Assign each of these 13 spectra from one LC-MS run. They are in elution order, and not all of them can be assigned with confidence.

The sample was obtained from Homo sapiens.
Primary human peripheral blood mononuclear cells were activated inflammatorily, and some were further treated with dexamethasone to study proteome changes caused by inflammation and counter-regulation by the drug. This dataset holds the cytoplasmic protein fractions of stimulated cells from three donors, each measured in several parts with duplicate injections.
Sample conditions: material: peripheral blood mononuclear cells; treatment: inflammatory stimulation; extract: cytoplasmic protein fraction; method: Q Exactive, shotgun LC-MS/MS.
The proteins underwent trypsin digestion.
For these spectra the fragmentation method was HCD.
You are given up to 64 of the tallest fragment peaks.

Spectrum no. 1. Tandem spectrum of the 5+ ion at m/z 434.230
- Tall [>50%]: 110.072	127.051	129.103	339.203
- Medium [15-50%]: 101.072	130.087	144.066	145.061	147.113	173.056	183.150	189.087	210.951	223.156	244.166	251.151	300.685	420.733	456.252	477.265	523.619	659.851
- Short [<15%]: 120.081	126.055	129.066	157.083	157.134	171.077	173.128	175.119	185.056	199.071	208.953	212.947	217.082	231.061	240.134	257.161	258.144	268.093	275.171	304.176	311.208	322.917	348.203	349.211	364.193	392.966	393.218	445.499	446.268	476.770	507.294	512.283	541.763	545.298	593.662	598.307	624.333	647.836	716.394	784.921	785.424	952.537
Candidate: GDDTPLHLAASHGHRDIVQK 0.90
Formula: C92H147N31O30
Calculated mass: 2166.0930 Da
Matched intensity: 39%
Cleavages seen: 11 of 19
Protein: Scaffold protein ILK (ILK, Q13418)
Position in protein: 66-85
Peak assignments: 101.07 is immonium Q, 110.07 is immonium H, 129.10 is y1-18, 130.09 is y1-17, 145.06 is a2, 147.11 is y1, 173.06 is b2, 244.17 is y4^2+, 257.16 is y2-18, 258.14 is y2-17, 275.17 is y2, 348.20 is PLH internal, 476.77 is y8^2+, 523.62 is y14^3+, 545.30 is y9^2+, 593.66 is y16^3+, 624.33 is y11^2+, 659.85 is y12^2+, 716.39 is y13^2+, 784.92 is y14^2+, 785.42 is y14^2+ M+1, 952.54 is y8

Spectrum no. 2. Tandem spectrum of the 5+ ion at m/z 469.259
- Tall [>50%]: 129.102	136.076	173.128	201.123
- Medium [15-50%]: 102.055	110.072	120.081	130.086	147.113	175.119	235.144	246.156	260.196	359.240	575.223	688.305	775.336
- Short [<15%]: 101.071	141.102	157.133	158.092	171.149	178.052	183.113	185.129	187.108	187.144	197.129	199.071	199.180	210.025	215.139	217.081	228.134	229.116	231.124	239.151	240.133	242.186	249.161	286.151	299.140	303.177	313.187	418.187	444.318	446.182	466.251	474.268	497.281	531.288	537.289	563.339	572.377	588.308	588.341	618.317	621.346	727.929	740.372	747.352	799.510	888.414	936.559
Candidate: SLREC(+57.02)ELYVQKHNIQALLK 0.99
Formula: C103H172N30O30S
Calculated mass: 2341.2576 Da
Matched intensity: 59%
Cleavages seen: 10 of 18
Protein: cAMP-dependent protein kinase type I-alpha regulatory subunit (PRKAR1A, P10644)
Position in protein: 14-32
Peak assignments: 101.07 is immonium Q, 102.06 is immonium E, 110.07 is immonium H, 129.10 is y1-18, 130.09 is y1-17, 136.08 is immonium Y, 147.11 is y1, 157.13 is AL-28 internal, 173.13 is a2, 183.11 is b2-18, 185.13 is AL internal, 187.14 is y3^2+, 201.12 is b2, 228.13 is VQ internal, 242.19 is y2-18, 260.20 is y2, 286.15 is RE internal, 313.19 is IQA internal, 444.32 is y4, 446.18 is REC(+57.02) internal, 572.38 is y5, 575.22 is REC(+57.02)E internal, 727.93 is y12^2+, 775.34 is b6, 799.51 is y7, 888.41 is b7, 936.56 is y8

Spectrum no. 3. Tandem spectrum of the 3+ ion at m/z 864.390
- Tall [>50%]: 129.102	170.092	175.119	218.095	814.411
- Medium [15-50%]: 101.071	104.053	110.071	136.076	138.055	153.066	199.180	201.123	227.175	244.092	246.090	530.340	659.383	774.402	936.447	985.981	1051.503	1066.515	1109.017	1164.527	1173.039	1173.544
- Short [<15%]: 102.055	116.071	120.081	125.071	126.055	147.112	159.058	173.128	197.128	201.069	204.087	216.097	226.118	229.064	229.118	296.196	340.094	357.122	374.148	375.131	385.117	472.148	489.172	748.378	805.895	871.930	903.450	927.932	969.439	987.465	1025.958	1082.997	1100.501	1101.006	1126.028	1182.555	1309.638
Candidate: NMQDMVEDYRNKYEDEINKR via the M+1 peak 0.80; else NMQ(+0.98)DMVEDYRNKYEDEINKR 0.10
The extra dalton could be deamidation or an isotope peak.
Protein: Keratin, type II cytoskeletal 1 (KRT1, P04264)
Position in protein: 258-277
Peak assignments (top candidate): 101.07 is immonium Q, 102.06 is immonium E, 104.05 is immonium M, 136.08 is immonium Y, 175.12 is y1, 201.12 is VE-28 internal, 216.10 is QD-28 internal, 218.10 is a2, 229.06 is b2-17, 229.12 is VE internal, 244.09 is QD internal, 246.09 is b2, 357.12 is b3-17, 374.15 is b3, 375.13 is MQD internal, 472.15 is b4-17, 489.17 is b4, 530.34 is y4, 659.38 is y5, 774.40 is y6, 805.90 is y12-17^2+, 814.41 is y12^2+, 871.93 is y13^2+, 903.45 is y7, 927.93 is y14-17^2+, 936.45 is y14^2+, 985.98 is y15^2+, 1051.50 is y16^2+, 1066.52 is y8, 1100.50 is y17-17^2+, 1101.01 is y17-17^2+ M+1, 1109.02 is y17^2+, 1164.53 is y18-17^2+, 1173.04 is y18^2+, 1173.54 is y18^2+ M+1

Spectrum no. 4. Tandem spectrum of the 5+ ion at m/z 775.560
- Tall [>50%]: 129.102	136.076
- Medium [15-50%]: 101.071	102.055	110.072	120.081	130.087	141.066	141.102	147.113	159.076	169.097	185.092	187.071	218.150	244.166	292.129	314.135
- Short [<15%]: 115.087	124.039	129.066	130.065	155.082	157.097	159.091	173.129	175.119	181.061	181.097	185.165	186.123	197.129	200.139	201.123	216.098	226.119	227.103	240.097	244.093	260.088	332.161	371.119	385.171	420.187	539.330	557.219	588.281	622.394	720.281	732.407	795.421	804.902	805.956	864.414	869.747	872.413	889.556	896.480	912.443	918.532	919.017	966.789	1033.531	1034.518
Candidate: GESDPAYQQYQDAANNLREDYKFHHTFSTEIAK 0.90
Formula: C170H245N47O58
Calculated mass: 3872.7667 Da
Matched intensity: 62%
Cleavages seen: 12 of 32
Protein: Protein disulfide-isomerase A4 (PDIA4, P13667)
Position in protein: 314-346
Peak assignments: 101.07 is immonium Q, 102.06 is immonium E, 110.07 is immonium H, 120.08 is immonium F, 129.10 is y1-18, 130.09 is y1-17, 136.08 is immonium Y, 141.10 is PA-28 internal, 147.11 is y1, 159.08 is a2, 169.10 is PA internal, 187.07 is b2, 200.14 is y2-18, 201.12 is y2-17, 216.10 is QD-28 internal, 218.15 is y2, 244.09 is QD internal, 292.13 is YQ internal, 332.16 is PAY internal, 371.12 is b4-18, 420.19 is YQQ internal, 557.22 is b6, 720.28 is b7, 795.42 is y7, 804.90 is y13^2+, 869.75 is y22^3+, 896.48 is y8, 912.44 is y23^3+, 966.79 is y24^3+, 1033.53 is y9

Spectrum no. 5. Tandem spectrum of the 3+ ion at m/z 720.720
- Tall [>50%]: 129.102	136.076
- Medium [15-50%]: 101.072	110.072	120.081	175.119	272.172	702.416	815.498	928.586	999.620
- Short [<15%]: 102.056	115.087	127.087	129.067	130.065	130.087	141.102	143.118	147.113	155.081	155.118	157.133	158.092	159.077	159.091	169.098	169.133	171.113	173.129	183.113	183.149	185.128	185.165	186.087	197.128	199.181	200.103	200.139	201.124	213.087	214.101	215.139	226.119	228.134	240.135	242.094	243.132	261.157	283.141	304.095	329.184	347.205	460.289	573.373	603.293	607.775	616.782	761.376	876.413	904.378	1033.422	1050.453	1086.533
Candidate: (+43.01)-KAMEGAGTDEKALIEILATR 0.90
Formula: C91H158N26O32S
Calculated mass: 2159.1256 Da
Matched intensity: 30%
Cleavages seen: 10 of 19
Protein: Annexin A6 (ANXA6, P08133)
Position in protein: 446-465
Peak assignments: 102.06 is immonium E, 158.09 is y1-17, 175.12 is y1, 186.09 is GAG internal, 226.12 is b2-17, 329.18 is EKA internal, 347.21 is y3, 460.29 is y4, 573.37 is y5, 607.78 is b12-18^2+, 616.78 is b12^2+, 702.42 is y6, 815.50 is y7, 904.38 is b9, 928.59 is y8, 999.62 is y9, 1033.42 is b10

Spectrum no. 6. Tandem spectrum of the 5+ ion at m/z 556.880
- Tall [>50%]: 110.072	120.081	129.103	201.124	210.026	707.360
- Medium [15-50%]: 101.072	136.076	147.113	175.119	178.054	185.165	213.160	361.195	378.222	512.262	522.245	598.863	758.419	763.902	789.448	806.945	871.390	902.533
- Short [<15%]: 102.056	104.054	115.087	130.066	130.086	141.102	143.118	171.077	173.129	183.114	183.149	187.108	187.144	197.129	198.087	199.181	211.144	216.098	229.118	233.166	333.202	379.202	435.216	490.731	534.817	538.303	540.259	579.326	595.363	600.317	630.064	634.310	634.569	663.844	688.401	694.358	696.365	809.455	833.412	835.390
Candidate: DLQSSDRLSNHISSLFREDQIYR via the M+1 peak 0.70; else DLQSSDRLSN(+0.98)HISSLFREDQIYR 0.15; else DLQ(+0.98)SSDRLSNHISSLFREDQIYR 0.05
Protein: Glucose-6-phosphate 1-dehydrogenase (G6PD, P11413)
Position in protein: 176-198
Peak assignments (top candidate): 101.07 is immonium Q, 102.06 is immonium E, 110.07 is immonium H, 120.08 is immonium F, 136.08 is immonium Y, 175.12 is y1, 201.12 is a2, 229.12 is b2, 579.33 is y4, 663.84 is y10^2+, 694.36 is y5, 707.36 is y11^2+, 763.90 is y12^2+

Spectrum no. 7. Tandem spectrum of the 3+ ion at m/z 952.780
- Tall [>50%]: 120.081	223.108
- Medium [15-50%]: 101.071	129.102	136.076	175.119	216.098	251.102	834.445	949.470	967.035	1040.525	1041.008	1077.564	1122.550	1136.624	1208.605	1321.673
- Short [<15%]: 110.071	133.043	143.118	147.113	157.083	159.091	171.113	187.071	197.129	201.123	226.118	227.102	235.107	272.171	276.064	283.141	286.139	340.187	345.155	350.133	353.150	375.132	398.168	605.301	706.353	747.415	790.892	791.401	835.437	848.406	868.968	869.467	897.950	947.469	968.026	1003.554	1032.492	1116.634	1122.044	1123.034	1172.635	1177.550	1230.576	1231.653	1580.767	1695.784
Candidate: SYFSQYGEVVDC(+57.02)VIMKDKTTNQSR via the M+1 peak 0.55; else SYFSQ(+0.98)YGEVVDC(+57.02)VIMKDKTTNQSR 0.35
The extra dalton could be deamidation or an isotope peak.
Protein: DAZ-associated protein 1 (DAZAP1, Q96EP5)
Position in protein: 28-51
Peak assignments (top candidate): 101.07 is immonium Q, 120.08 is immonium F, 133.04 is immonium C(cam), 136.08 is immonium Y, 175.12 is y1, 187.07 is GE internal, 216.10 is SQ internal, 223.11 is a2, 235.11 is FS internal, 251.10 is b2, 276.06 is DC(+57.02) internal, 286.14 is GEV internal, 350.13 is YGE internal, 375.13 is VDC(+57.02) internal, 398.17 is b3, 605.30 is y5, 706.35 is y6, 790.89 is y13^2+, 834.45 is y7, 848.41 is y14^2+, 897.95 is y15^2+, 947.47 is y16^2+, 949.47 is y8, 1040.53 is y18^2+, 1077.56 is y9, 1122.04 is y19^2+, 1122.55 is y19^2+ M+1, 1177.55 is y20-17^2+, 1208.61 is y10, 1321.67 is y11, 1580.77 is y13, 1695.78 is y14

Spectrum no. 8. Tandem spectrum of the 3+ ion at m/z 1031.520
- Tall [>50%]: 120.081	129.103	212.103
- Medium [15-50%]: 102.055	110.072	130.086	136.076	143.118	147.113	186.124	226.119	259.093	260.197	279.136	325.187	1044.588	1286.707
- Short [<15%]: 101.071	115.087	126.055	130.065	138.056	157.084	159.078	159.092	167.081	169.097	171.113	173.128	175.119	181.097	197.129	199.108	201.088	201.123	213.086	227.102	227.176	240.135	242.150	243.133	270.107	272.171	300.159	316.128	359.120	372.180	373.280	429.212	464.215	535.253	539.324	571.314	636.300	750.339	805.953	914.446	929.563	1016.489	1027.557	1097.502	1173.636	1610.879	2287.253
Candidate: YGKDATNVGDEGGFAPNILEN(+0.98)KEGLELLK 0.90
Formula: C136H214N34O48
Calculated mass: 3091.5350 Da
Matched intensity: 50%
Cleavages seen: 12 of 28
Protein: Alpha-enolase (ENO1, P06733)
Position in protein: 200-228
Peak assignments: 102.06 is immonium E, 120.08 is immonium F, 129.10 is y1-18, 130.09 is y1-17, 136.08 is immonium Y, 147.11 is y1, 260.20 is y2, 325.19 is PNI internal, 359.12 is GDEG internal, 373.28 is y3, 464.22 is b4, 535.25 is b5, 636.30 is b6, 750.34 is b7, 805.95 is y14^2+, 929.56 is y8, 1027.56 is y9-17, 1044.59 is y9, 1173.64 is y10, 1286.71 is y11, 1610.88 is y14

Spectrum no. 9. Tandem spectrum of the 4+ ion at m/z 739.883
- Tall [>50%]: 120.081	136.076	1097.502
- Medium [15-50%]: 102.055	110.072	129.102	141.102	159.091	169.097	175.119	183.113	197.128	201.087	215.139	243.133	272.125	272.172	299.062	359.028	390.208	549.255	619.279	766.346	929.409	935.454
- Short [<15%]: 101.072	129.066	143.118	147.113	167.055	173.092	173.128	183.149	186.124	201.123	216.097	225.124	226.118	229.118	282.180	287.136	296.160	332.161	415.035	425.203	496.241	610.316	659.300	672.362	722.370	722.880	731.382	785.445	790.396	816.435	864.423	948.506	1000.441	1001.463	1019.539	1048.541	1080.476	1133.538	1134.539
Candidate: EIAEAYLGKTVTNAVVTVPAYFNDSQR 0.90
Formula: C132H206N34O43
Calculated mass: 2955.4978 Da
Matched intensity: 68%
Cleavages seen: 10 of 26
Protein: Heat shock cognate 71 kDa protein (HSPA8, P11142)
Position in protein: 129-155
Peak assignments: 101.07 is immonium Q, 102.06 is a1, 120.08 is immonium F, 136.08 is immonium Y, 141.10 is PA-28 internal, 169.10 is PA internal, 173.09 is AE-28 internal, 173.13 is TV-28 internal, 175.12 is y1, 183.11 is TV-18 internal, 186.12 is GK internal, 197.13 is VP internal, 201.09 is AE internal, 201.12 is TV internal, 215.14 is a2, 216.10 is TN internal, 225.12 is b2-18, 243.13 is b2, 272.13 is AEA internal, 287.14 is TNA internal, 296.16 is b3-18, 332.16 is PAY internal, 390.21 is y3, 425.20 is b4-18, 496.24 is b5-18, 549.26 is y9^2+, 619.28 is y5, 659.30 is b6-18, 722.37 is b14-18^2+, 731.38 is b14^2+, 766.35 is y6, 790.40 is b7, 929.41 is y7, 1000.44 is y8, 1080.48 is y9-17, 1097.50 is y9

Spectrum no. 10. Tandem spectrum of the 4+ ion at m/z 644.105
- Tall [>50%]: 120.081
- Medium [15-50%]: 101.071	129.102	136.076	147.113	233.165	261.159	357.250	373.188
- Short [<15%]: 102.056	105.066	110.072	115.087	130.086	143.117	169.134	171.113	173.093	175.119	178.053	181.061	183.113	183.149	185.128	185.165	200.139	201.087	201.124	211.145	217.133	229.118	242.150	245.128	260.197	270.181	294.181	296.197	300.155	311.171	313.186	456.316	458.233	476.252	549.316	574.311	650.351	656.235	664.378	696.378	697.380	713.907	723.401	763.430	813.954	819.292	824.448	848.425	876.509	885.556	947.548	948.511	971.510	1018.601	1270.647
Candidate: FLSQPFQVAEVFTGHMGKLVPLK 0.99
Formula: C122H189N29O30S
Calculated mass: 2572.3876 Da
Matched intensity: 71%
Cleavages seen: 11 of 22
Protein: ATP synthase F(1) complex subunit beta, mitochondrial (ATP5F1B, P06576)
Position in protein: 463-485
Peak assignments: 101.07 is immonium Q, 102.06 is immonium E, 110.07 is immonium H, 120.08 is immonium F, 129.10 is y1-18, 130.09 is y1-17, 143.12 is VA-28 internal, 147.11 is y1, 171.11 is VA internal, 173.09 is AE-28 internal, 183.11 is LS-18 internal, 183.15 is PL-28 internal, 201.09 is AE internal, 201.12 is LS internal, 211.15 is PL internal, 217.13 is PF-28 internal, 229.12 is EV internal, 233.17 is a2, 245.13 is PF internal, 260.20 is y2, 261.16 is b2, 300.16 is VAE internal, 357.25 is y3, 373.19 is QPF internal, 456.32 is y4, 458.23 is b4-18, 476.25 is b4, 664.38 is y12^2+, 713.91 is y13^2+, 813.95 is y15^2+, 848.43 is b7, 885.56 is y8

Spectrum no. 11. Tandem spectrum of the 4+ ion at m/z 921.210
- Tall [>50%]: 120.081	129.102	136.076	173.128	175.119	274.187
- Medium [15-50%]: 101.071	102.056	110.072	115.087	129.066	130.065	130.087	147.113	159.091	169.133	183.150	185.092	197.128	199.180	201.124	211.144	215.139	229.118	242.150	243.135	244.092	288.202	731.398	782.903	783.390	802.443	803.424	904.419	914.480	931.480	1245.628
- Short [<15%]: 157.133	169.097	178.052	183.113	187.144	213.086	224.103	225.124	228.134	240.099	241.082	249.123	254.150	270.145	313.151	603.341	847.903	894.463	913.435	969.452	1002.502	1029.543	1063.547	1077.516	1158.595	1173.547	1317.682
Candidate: SLEDTKNRYC(+57.02)GQLQMIQEQISNLEAQITDVR via the M+1 peak 0.85
Formula: C153H254N46O55S2
Calculated mass: 3679.7934 Da
Matched intensity: 36%
Cleavages seen: 10 of 30
Protein: Keratin, type I cytoskeletal 9 (KRT9, P35527)
Position in protein: 397-427
Peak assignments: 101.07 is immonium Q, 102.06 is immonium E, 136.08 is immonium Y, 173.13 is a2, 175.12 is y1, 183.11 is b2-18, 201.12 is b2, 274.19 is y2, 603.34 is y5, 731.40 is y6, 802.44 is y7, 904.42 is b15-17^2+, 931.48 is y8, 969.45 is b16^2+, 1158.60 is y10, 1245.63 is y11

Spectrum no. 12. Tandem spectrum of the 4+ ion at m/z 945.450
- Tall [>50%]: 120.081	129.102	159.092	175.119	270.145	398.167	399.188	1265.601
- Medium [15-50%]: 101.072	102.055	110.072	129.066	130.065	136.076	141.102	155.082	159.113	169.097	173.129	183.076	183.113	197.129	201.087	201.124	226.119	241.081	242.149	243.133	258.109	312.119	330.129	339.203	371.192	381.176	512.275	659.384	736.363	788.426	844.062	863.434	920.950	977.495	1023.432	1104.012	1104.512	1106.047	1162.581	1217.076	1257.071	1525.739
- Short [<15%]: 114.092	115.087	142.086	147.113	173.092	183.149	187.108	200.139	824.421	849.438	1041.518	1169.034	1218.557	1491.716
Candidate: EAEAPAGGDPAGLLPPEWEEDEERMSFLFSAFKR 0.60
Peak assignments: 102.06 is a1, 120.08 is immonium F, 159.09 is immonium W, 173.09 is a2, 175.12 is y1, 183.08 is b2-18, 201.09 is b2, 226.12 is PAG internal, 242.15 is AGL internal, 312.12 is b3-18, 330.13 is b3, 339.20 is PAGL internal, 398.17 is PAGGD internal, 824.42 is y13^2+, 844.06 is y20^3+, 1023.43 is b12, 1104.01 is y17^2+, 1104.51 is y17^2+ M+1, 1217.08 is y19^2+, 1257.07 is y20-17^2+, 1265.60 is y20^2+

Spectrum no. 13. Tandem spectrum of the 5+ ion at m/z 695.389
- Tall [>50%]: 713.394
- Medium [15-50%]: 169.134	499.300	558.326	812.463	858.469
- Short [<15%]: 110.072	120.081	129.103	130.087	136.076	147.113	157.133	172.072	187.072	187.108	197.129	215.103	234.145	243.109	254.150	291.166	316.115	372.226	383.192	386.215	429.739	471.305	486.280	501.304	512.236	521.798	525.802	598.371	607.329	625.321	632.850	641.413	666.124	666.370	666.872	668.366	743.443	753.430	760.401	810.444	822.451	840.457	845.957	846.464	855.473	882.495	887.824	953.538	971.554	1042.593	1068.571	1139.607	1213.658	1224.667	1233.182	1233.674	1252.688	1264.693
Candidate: RTGAIVDVPVGEELLGRVVDALGNAIDGKGPIGSK 0.99
Formula: C151H258N44O49
Calculated mass: 3471.9049 Da
Matched intensity: 86%
Cleavages seen: 17 of 34
Protein: ATP synthase F(1) complex subunit alpha, mitochondrial (ATP5F1A, P25705)
Position in protein: 133-167
Peak assignments: 129.10 is y1-18, 130.09 is y1-17, 147.11 is y1, 169.13 is VP-28 internal, 172.07 is GN internal, 187.07 is GE internal, 187.11 is VD-28 internal, 197.13 is VP internal, 215.10 is VD internal, 234.15 is y2, 243.11 is GNA internal, 254.15 is PVG internal, 291.17 is y3, 316.12 is GEE internal, 372.23 is y8^2+, 383.19 is PVGE internal, 386.22 is b4, 429.74 is y9^2+, 471.31 is a5, 486.28 is y10^2+, 499.30 is b5, 501.30 is y5, 512.24 is PVGEE internal, 521.80 is y11^2+, 558.33 is y6, 598.37 is b6, 607.33 is y13^2+, 625.32 is PVGEEL internal, 713.39 is b7, 743.44 is y8, 812.46 is b8, 822.45 is y25^3+, 840.46 is y9-18, 855.47 is y26^3+, 858.47 is y9, 887.82 is y27^3+, 953.54 is y10-18, 971.55 is y10, 1042.59 is y11, 1139.61 is y12-17, 1213.66 is y13, 1224.67 is y25-17^2+, 1233.18 is y25^2+, 1233.67 is y25^2+ M+1